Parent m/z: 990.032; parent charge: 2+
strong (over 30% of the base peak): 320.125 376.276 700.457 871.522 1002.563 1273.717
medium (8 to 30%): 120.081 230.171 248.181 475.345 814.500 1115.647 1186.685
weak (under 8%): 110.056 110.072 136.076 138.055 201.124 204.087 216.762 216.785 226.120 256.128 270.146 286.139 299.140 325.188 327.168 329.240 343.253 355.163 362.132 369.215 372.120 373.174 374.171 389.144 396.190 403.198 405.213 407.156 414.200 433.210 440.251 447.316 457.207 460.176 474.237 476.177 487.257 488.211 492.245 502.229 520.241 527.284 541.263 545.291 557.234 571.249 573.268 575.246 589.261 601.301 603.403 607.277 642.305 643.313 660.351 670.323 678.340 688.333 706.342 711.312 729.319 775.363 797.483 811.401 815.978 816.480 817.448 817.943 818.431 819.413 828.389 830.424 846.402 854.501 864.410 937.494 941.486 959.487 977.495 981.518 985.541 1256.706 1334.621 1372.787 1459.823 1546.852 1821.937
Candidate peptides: {"FGDLSSVSAIMGNPQVK(tmt)": "firm"}
Matched intensity: 73%; Precursor neutral mass: 1978.049 Da
Peak labels:
| m/z | ion |
|---|---|
| 120.081 | immonium F |
| 201.124 | int LS |
| 226.120 | int PQ |
| 230.171 | tag ion |
| 286.139 | int GDL |
| 320.125 | b3+ |
| 325.188 | int PQV |
| 373.174 | int GDLS |
| 376.276 | y1+ |
| 405.213 | a4+ |
| 433.210 | b4+ |
| 475.345 | y2+ |
| 492.245 | a5+ |
| 502.229 | b5-H2O+ |
| 520.241 | b5+ |
| 589.261 | b6-H2O+ |
| 603.403 | y3+ |
| 607.277 | b6+ |
| 688.333 | b7-H2O+ |
| 700.457 | y4+ |
| 706.342 | b7+ |
| 775.363 | b8-H2O+ |
| 814.500 | y5+ |
| 846.402 | b9-H2O+ |
| 854.501 | y6-NH3+ |
| 864.410 | b9+ |
| 871.522 | y6+ |
| 959.487 | b10-H2O+ |
| 977.495 | b10+ |
| 981.518 | parent-NH3++ |
| 985.541 | y7-NH3+ |
| 1002.563 | y7+ |
| 1115.647 | y8+ |
| 1186.685 | y9+ |
| 1273.717 | y10+ |
| 1372.787 | y11+ |
| 1459.823 | y12+ |
| 1546.852 | y13+ |

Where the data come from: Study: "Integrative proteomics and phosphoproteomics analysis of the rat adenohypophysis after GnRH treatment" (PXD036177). The sample was prepared from Rattus norvegicus. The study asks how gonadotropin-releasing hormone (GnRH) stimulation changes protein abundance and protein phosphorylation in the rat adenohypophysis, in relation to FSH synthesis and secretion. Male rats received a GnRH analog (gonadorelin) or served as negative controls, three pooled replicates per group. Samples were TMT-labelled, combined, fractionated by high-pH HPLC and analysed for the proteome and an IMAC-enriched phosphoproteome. Recorded for this sample: material: adenohypophysis; multiplexed conditions: negative control and GnRH (gonadorelin) treated. Proteolysis was carried out with trypsin. The fragmentation method was HCD, and the measurements were made on Q Exactive HF.